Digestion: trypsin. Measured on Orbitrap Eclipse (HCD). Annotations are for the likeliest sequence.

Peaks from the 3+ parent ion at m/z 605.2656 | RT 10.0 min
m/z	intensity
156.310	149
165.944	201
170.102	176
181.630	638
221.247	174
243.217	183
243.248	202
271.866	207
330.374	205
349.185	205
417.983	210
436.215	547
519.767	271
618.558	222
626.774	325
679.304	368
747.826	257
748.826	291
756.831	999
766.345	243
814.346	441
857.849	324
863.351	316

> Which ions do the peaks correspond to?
{"y3 +SSR": 349.19, "y4 +S": 436.22, "y6 +NE": 679.30, "y7 +S": 766.35, "y11 2+": 626.77, "y13 2+ +PY": 756.83, "y14 2+ +D": 814.35, "y15 2+ +S": 857.85, "y13-H2O 2+": 747.83}

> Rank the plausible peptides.
VSDPYKDDQSNESSSR
Estimated confidence: 99%

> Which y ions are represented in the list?
y3, y4, y6, y7, y11, y13, y14 and y15.

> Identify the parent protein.
Intermembrane lipid transfer protein VPS13 (VPS13, Q07878), residues 2444 to 2459.

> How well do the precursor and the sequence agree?
m/z (calc) = 605.2660; error = -0.7 ppm.